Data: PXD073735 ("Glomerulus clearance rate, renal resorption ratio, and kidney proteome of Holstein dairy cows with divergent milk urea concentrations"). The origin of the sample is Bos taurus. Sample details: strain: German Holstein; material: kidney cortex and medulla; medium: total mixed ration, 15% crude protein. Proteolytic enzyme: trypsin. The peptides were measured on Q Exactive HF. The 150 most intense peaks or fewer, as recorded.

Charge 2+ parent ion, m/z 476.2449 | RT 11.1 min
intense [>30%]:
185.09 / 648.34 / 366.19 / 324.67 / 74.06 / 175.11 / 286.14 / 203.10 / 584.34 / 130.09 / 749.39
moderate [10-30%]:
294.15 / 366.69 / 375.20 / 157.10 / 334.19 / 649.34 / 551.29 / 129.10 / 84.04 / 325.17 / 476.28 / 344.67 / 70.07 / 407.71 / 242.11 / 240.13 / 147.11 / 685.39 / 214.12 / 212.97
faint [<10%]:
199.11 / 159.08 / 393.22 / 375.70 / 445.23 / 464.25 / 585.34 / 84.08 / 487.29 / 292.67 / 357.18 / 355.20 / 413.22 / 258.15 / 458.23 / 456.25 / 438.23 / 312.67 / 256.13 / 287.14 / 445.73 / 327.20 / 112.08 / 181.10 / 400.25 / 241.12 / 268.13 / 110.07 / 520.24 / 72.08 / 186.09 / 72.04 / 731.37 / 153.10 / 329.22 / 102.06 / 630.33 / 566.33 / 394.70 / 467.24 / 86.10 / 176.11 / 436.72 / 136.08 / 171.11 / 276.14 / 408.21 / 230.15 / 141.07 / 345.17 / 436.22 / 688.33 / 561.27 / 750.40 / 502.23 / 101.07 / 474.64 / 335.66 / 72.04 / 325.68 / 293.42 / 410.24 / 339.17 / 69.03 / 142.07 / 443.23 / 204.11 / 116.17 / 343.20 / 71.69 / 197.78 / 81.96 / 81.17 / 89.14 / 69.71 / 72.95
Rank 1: TTTPSAVM(+15.99)K (confidence 99%)
Modified residues: oxidation on M8; Molecular formula: C39H70N10O15S; Monoisotopic mass: 950.4743 Da; Precursor mass error: +1.0 ppm; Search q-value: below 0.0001; Neutral mass: 950.475 Da; Residues whose order the peaks leave open: none
Interpreted peaks: 70.07 immonium P, 72.08 immonium V, 74.06 a1, 84.08 immonium K-NH3, 129.10 y1-H2O, 130.09 y1-NH3, 141.07 internal SA-H2O, 147.11 y1, 159.08 internal SA, 171.11 internal AV, 175.11 a2, 176.11 a2 isotope, 181.10 internal TP-H2O, 185.09 b2-H2O, 186.09 b2-H2O isotope, 199.11 internal TP, 203.10 b2, 204.11 b2 isotope, 230.15 y2-CH4SO, 240.13 internal SAV-H2O, 256.13 internal PSA, 258.15 internal SAV, 276.14 y2-H2O, 286.14 b3-H2O, 287.14 b3-H2O isotope, 292.67 y6-CH4SO++, 294.15 y2, 324.67 y6++, 325.17 y6++ isotope, 329.22 y3-CH4SO, 343.20 y7-CH4SO++, 355.20 internal PSAV, 366.19 y7-H2O++, 366.69 y7-H2O++ isotope, 375.20 y7++, 393.22 y3, 400.25 y4-CH4SO, 464.25 y4, 467.24 prec-H2O++, 487.29 y5-CH4SO, 502.23 internal PSAVM(+15.99), 551.29 y5, 584.34 y6-CH4SO, 585.34 y6-CH4SO isotope, 630.33 y6-H2O, 648.34 y6, 649.34 y6 isotope, 685.39 y7-CH4SO, 731.37 y7-H2O, 749.39 y7